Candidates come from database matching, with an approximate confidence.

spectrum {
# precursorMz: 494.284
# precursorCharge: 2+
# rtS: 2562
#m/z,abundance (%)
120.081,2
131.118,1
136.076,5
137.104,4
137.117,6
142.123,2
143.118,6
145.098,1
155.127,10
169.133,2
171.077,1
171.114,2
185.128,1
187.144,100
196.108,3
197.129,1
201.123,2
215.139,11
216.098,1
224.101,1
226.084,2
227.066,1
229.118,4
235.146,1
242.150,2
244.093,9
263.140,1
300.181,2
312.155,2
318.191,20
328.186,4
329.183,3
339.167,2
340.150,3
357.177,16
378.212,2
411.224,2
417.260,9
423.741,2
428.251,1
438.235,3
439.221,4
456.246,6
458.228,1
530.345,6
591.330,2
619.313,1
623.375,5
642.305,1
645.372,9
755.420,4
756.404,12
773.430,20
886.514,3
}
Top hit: TLQDIVYK(+8) (prob. 99%)
PTMs: a heavy SILAC label on K8; Elemental formula: C39[13C]6H74N8[15N]2O14; Explained intensity: 81%; Bond coverage: 7 of 7; Precursor neutral mass: 986.553 Da; Residues whose order the peaks leave open: none
Labelled peaks:
mz,ion
155.127,y1
318.191,y2
417.260,y3
530.345,y4
645.372,y5
773.430,y6
886.514,y7
215.139,b2
458.228,b4
137.117,y1-H2O
300.181,y2-H2O
755.420,y6-H2O
756.404,y6-NH3
378.212,y6-H2O++
197.129,b2-H2O
187.144,a2
201.123,internal-DI-CO
216.098,internal-QD-CO
229.118,internal-DI
235.146,internal-VY-CO
242.150,internal-LQ
244.093,internal-QD
263.140,internal-VY
328.186,internal-DIV
357.177,internal-LQD
456.246,internal-QDIV
136.076,imm(Y)

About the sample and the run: The sample was taken from Homo sapiens. The sample: strain: HAP1; material: cells; dose: 5 µM; time: 4 hours; extract: diGly (ubiquitin remnant) peptide enrichment. Proteins were cut into peptides with trypsin. Recorded with HCD fragmentation (instrument: Q Exactive Plus).